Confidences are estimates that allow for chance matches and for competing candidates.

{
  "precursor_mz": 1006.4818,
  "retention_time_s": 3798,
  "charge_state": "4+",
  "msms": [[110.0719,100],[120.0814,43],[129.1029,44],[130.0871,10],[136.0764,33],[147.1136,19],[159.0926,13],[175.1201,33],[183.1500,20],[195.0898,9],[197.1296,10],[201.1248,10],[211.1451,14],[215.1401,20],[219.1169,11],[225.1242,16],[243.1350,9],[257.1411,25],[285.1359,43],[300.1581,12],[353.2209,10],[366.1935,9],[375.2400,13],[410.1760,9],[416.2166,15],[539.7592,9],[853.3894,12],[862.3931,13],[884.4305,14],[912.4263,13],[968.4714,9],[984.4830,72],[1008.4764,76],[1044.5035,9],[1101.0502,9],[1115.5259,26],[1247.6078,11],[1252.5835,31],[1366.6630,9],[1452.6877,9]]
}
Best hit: HFVGDGGTLHGVDESNTVISSNSLFSIHMPAYYDSLR
Chance of being right: 0.90
Alternative assignments: none close
Formula: C177H264N48O58S
Error: +1.9 ppm
Neutral mass: 4021.898 Da
Matched peaks: Imm-H = 110.07, Imm-F = 120.08, Imm-Y = 136.08, y1 = 175.12, int. HG = 195.09, int. TL-H2O = 197.13, int. TV = 201.12, int. TL = 215.14, a2 = 257.14, b2 = 285.14, b3-H2O = 366.19, y3 = 375.24, b11 2+ = 539.76, b17-H2O 2+ = 853.39, b17 2+ = 862.39, b9 = 884.43, b19 2+ = 968.47, y8 = 984.48, y18 2+ = 1044.50, y19 2+ = 1101.05, y9 = 1115.53, y10 = 1252.58, y12 = 1452.69

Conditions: The digesting enzyme was trypsin. Tandem mass spectra were obtained by HCD.